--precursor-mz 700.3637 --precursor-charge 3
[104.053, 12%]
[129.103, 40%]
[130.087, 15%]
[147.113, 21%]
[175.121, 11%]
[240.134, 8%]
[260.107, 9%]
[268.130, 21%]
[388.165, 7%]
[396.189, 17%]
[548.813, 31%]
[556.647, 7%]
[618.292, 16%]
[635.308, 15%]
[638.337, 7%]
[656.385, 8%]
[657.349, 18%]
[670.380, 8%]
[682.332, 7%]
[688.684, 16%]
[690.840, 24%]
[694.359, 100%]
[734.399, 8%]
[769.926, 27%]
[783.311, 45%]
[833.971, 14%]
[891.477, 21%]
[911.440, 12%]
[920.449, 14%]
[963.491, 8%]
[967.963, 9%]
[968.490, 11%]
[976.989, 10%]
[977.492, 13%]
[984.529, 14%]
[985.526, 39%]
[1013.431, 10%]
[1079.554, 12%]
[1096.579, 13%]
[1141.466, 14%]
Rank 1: EGMDKAQKDYFLREQLK (near certain, 99%)
Modified residues: none
Calculated mass: 2098.0517 Da
Precursor error: +8.4 ppm
Explained intensity: 62%
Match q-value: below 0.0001
Protein match: Lon protease (lon, A0A0H3A8D8)
Position in protein: 301-317
Species: Nitratidesulfovibrio vulgaris
Neutral mass: 2098.069 Da
Residues the ladder does not order: K8-D9, Y10-Q15
Peak annotations: 147.11 (y1) | 548.81 (y8^2) | 670.38 (y10^2) | 734.40 (y11^2) | 769.93 (y12^2) | 833.97 (y13^2) | 891.48 (y14^2) | 638.34 (y15^3) | 985.53 (y16^2) | 657.35 (y16^3) | 920.45 (b15^2) | 976.99 (b16^2) | 129.10 (y1-18) | 130.09 (y1-17) | 656.39 (y5-17) | 911.44 (b15-18^2) | 967.96 (b16-18^2) | 968.49 (b16-17^2) | 694.36 (p-18^3) | 104.05 (immonium M) | 977.49 (b16^2 13C)

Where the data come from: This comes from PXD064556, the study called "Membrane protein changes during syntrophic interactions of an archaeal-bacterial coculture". Organisms in this study: Nitratidesulfovibrio vulgaris str. Hildenborough and Methanococcus maripaludis S2. Proteins were digested with trypsin. Which instrument and fragmentation? Orbitrap Exploris 480 and HCD.